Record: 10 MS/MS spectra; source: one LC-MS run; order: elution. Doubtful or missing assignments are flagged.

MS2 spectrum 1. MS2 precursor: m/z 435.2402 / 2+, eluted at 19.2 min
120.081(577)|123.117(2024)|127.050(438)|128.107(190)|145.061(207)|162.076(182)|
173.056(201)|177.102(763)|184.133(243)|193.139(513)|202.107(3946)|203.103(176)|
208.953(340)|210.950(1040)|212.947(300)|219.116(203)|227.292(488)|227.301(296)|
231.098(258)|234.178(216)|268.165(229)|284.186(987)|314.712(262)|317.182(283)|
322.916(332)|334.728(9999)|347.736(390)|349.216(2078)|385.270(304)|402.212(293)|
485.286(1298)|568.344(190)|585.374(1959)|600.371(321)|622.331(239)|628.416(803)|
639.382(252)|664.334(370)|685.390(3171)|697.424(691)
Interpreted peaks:
317.18: y3+ +GP[+15.9949]K
600.37: y6+ +GLI
697.42: y7+ +P
349.22: y7++
173.06: b2+ +GD
145.06: a2+
Plausible peptides: {"GDPGLIGP[+15.9949]K": "very weak, 30%"}

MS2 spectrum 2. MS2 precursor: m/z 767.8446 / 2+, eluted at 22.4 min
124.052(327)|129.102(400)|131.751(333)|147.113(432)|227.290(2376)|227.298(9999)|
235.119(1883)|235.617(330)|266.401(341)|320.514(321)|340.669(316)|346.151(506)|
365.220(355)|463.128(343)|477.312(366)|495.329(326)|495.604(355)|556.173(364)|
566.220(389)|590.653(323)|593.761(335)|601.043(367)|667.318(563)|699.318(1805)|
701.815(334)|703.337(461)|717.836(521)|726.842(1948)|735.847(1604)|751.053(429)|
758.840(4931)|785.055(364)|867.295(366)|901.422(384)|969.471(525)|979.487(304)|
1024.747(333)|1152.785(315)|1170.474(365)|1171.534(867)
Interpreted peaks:
147.11: y1+ +K
365.22: y3+ +FA
969.47: y9+
1171.53: y11+ +SN[+0.9840]
699.32: y13++ +PE
235.12: b2+ +HP
566.22: b5+ +ESN[+0.9840]
1170.47: b11+
129.10: y1-H2O+
667.32: y13-CH4SO++
346.15: b3-H2O+
735.85: precursor-CH4SO++
758.84: precursor-H2O++
Plausible peptides: {"HPESN[+0.9840]TAGM[+15.9949]DIFAK": "moderate, 75%"}

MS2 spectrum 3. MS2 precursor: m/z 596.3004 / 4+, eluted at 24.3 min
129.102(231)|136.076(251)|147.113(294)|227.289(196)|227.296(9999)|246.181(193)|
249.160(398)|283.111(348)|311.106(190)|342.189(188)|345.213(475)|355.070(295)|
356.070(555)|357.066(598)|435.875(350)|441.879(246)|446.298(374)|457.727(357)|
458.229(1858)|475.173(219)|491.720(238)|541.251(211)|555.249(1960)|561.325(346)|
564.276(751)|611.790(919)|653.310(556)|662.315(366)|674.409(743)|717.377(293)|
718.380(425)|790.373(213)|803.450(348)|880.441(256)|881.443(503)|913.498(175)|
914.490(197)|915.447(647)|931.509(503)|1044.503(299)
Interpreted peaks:
147.11: y1+ +K
246.18: y2+ +V
446.30: y4+ +TV
561.33: y5+ +D
674.41: y6+ +L
803.45: y7+ +E
931.51: y8+ +Q
342.19: b4+
555.25: b11++
611.79: b12++ +I
662.32: b13++ +T
441.88: b13+++
790.37: b15++ +QQ
129.10: y1-H2O+
913.50: y8-H2O+
914.49: y8-NH3+
653.31: b13-H2O++
Plausible peptides: {"RGAGM[+31.9898]PGQHGQITQQELDTVVK": "moderate, 80%"}

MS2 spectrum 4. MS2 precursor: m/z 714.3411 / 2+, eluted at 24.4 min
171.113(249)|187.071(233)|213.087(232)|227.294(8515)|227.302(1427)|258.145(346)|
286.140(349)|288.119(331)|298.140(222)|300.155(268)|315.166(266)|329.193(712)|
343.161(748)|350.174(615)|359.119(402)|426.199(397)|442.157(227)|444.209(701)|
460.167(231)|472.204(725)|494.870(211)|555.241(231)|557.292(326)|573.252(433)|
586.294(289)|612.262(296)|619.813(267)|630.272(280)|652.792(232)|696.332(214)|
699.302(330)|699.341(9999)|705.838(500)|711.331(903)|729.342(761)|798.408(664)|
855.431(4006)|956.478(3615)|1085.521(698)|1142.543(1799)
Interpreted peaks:
329.19: y3+ +GPR
586.29: y6+ +GAE
699.34: y7+ +P[+15.9949]
350.17: y7++
798.41: y8+ +V
855.43: y9+ +G
956.48: y10+ +T
1085.52: y11+ +E
1142.54: y12+ +G
286.14: b3+ +GDI
343.16: b4+ +G
472.20: b5+ +E
573.25: b6+ +T
630.27: b7+ +G
729.34: b8+ +V
555.24: b6-H2O+
612.26: b7-H2O+
711.33: b8-H2O+
258.15: a3+
315.17: a4+
444.21: a5+
171.11: internal IG
187.07: internal GE
288.12: internal GET
300.16: internal IGE
Plausible peptides: {"GDIGETGVP[+15.9949]GAEGPR": "moderate, 75%"}

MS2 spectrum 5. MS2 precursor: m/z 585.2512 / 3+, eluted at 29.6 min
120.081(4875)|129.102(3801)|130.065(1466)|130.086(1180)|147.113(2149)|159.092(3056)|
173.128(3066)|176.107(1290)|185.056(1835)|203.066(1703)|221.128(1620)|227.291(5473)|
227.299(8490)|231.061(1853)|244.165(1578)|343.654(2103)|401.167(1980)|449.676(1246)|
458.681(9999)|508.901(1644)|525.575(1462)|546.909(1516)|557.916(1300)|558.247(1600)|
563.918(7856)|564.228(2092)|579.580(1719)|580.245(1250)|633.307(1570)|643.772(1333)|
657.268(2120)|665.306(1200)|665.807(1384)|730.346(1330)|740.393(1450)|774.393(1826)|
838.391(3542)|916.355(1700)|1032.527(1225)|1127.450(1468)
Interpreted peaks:
147.11: y1+ +K
838.39: y6+
665.31: y10++
546.91: y13+++ +DGH
231.06: b2+ +N[+0.9840]D
401.17: b7++
916.36: b8+ +D
458.68: b8++
1127.45: b10+ +PN
564.23: b10++
657.27: b11++ +W
129.10: y1-H2O+
130.09: y1-NH3+
774.39: y6-CH4SO+
633.31: y10-CH4SO++
449.68: b8-H2O++
203.07: a2+
563.92: precursor-CH4SO+++
579.58: precursor-NH3+++
120.08: immonium F
159.09: immonium W
665.81: y10++ isotope
Plausible peptides: {"N[+0.9840]DGHYRGDPNWFM[+15.9949]K": "weak, 40%"}

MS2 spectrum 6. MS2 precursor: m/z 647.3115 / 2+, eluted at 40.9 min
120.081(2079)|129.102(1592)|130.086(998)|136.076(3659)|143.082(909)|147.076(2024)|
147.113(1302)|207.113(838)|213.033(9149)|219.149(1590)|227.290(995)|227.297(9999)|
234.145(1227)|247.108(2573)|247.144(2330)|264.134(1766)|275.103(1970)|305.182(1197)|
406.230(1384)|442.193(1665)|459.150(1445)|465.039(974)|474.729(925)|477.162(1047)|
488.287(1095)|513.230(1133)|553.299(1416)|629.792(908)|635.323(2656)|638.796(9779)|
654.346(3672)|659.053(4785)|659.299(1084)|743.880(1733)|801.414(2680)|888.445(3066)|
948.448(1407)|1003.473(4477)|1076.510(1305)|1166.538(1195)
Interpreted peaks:
147.08: y2+ +AG
659.30: y7+
247.14: b2+ +VF
488.29: b4+ +LQ
635.32: b5+ +M[+15.9949]
948.45: b8+ +PSE
1076.51: b9+ +Q
219.15: a2+
638.80: precursor-NH3++
442.19: internal PSEQ
513.23: internal PSEQA
120.08: immonium F
Plausible peptides: {"VFLQM[+15.9949]PSEQAAG": "very strong, 99%"}
Mass error: +1.0 ppm | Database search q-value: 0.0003

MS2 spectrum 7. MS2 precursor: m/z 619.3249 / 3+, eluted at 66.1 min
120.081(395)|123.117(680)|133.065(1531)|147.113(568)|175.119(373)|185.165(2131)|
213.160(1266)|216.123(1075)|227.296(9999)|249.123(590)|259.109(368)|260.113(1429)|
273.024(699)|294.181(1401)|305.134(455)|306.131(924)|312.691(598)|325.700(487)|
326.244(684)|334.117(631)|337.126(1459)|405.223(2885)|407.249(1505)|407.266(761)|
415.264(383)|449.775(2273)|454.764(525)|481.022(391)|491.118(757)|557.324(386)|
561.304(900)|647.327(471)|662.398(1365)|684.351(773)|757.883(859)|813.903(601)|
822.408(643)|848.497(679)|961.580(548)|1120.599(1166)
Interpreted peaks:
147.11: y1+ +K
557.32: y5+
454.76: y8++ +LHT
1120.60: y10+ +PD
684.35: y12++ +GW[+3.9949]
757.88: y13++ +F
822.41: y14++ +E
213.16: b2+ +VL
647.33: y11-NH3++
185.17: a2+
120.08: immonium F
Plausible peptides: {"VLEFGW[+3.9949]PDLHTPALEK": "weak, 40%"}

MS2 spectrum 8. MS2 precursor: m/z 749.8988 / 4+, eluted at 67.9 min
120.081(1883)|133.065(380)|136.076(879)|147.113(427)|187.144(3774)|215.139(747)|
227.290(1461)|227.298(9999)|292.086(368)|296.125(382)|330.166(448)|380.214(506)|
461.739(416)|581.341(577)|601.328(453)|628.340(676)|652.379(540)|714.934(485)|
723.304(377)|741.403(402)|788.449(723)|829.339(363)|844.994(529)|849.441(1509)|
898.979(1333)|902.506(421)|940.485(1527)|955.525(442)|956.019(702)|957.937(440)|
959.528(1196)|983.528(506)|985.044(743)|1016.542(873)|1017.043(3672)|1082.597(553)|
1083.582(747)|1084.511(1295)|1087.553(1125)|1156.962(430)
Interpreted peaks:
147.11: y1+ +K
1083.58: y10+
741.40: y14++
849.44: y16++ +SE
898.98: y17++ +V
955.53: y18++ +I
581.34: b5+
652.38: b6+ +A
940.49: b10+
1087.55: b11+ +F
461.74: b10-H2O++
120.08: immonium F
956.02: y18++ isotope
Plausible peptides: {"REVPVASGSGFIVSEDGLIVTNAHVVTN[+0.9840]K": "very weak, 20%", "REVPVASGSGFIVSEDGLIVTN[+0.9840]AHVVTNK": "very weak, 15%"}

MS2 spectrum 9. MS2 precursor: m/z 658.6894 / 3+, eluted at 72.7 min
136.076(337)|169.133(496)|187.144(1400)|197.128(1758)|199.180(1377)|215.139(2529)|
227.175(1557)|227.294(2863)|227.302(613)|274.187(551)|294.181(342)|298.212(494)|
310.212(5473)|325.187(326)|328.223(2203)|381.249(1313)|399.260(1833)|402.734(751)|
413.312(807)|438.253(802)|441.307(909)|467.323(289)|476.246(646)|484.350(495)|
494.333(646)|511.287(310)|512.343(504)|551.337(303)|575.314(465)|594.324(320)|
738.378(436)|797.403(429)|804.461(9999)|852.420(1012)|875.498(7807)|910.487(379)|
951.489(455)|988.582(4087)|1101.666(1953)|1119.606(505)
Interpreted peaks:
274.19: y2+ +VR
476.25: y4+ +SD
575.31: y5+ +V
738.38: y6+ +Y
852.42: y7+ +N
951.49: y8+ +V
227.18: b2+ +LL
797.40: b7+
910.49: b8+ +L
199.18: a2+
136.08: immonium Y
Plausible peptides: {"LLSEPQELLVNYVSDVR": "strong, 90%"}
Mass error: -0.3 ppm | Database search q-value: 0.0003

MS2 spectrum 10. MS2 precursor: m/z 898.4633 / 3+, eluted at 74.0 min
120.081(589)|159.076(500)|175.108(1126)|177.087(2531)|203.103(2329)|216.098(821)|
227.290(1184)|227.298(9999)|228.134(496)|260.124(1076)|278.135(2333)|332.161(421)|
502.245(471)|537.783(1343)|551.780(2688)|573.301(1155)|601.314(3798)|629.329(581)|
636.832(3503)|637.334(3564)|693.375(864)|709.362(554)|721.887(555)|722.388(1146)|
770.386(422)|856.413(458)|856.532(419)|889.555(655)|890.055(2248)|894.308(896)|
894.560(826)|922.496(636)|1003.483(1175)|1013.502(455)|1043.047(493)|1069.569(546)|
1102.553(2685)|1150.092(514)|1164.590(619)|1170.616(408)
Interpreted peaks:
177.09: y2+ +TG
278.14: y3+ +T
1164.59: y11+
573.30: b5+
856.41: b8+ +PGE
1003.48: b9+ +F
502.25: b9++
1102.55: b10+ +V
551.78: b10++
601.31: b11++ +V
636.83: b12++ +A
693.38: b13++ +I
721.89: b14++ +G
159.08: y2-H2O+
260.12: y3-H2O+
709.36: b7-H2O+
1150.09: b22-H2O++
175.11: internal TT-CO
203.10: internal TT
216.10: internal NT
332.16: internal SPF
629.33: internal PGEFVV
120.08: immonium F
637.33: b12++ isotope
Plausible peptides: {"SSELRPGEFVVAIGSPFSLQNTVTTG": "strong, 90%"}
Mass error: -1.0 ppm | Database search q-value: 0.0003

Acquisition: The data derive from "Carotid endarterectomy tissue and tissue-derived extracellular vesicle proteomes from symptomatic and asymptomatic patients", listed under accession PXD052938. The sample comes from Homo sapiens. Tissue was pulverised and extracted in RIPA buffer. EVs were isolated by collagenase digestion, size exclusion chromatography and density gradient ultracentrifugation. Digestion used the PreOmics iST kit (Lys-C/trypsin). Label-free LC-MS/MS was run on an Orbitrap Exploris 480. For digestion, trypsin was used. These are HCD spectra acquired on Orbitrap Exploris 480.